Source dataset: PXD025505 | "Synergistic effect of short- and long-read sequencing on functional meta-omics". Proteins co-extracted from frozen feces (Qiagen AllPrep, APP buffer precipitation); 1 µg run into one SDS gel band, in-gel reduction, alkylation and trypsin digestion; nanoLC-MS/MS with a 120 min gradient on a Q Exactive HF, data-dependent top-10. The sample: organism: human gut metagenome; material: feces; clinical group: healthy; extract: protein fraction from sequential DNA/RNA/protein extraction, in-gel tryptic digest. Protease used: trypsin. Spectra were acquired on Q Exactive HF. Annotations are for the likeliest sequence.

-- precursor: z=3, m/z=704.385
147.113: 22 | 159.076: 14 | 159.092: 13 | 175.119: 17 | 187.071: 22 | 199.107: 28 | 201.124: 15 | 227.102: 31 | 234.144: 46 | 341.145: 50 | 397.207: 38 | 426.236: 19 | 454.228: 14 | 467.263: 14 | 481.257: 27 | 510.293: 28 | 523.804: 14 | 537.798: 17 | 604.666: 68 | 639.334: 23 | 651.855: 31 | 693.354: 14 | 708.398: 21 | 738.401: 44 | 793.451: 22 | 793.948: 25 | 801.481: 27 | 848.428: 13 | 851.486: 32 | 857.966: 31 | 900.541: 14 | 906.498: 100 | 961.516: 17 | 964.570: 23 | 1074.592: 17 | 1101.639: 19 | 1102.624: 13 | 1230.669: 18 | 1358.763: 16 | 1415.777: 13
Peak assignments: 906.498 y15++ | 604.666 y15+++ | 341.145 internal-PEN | 234.144 y2+ | 738.401 y6+ | 397.207 b4+ | 851.486 y7+ | 857.966 b15++ | 227.102 internal-PE | 510.293 y4+ | 199.107 y3++ | 793.948 y13++ isotope | 964.570 y8+ | 639.334 y5+ | 187.071 b2+ | 147.113 y1+ | 793.451 y13++ | 1101.639 y9+ | 1230.669 y10+ | 1358.763 y11+ | 454.228 internal-IPEN | 159.076 a2+
Top candidate: ADIPENIKEHLIVELYSK [0.99]
Modified residues: none; Chemical formula: C96H155N23O30; Matched intensity: 69%; Neutral mass: 2110.133 Da; Residues the ladder does not order: A1-D2, N6-I7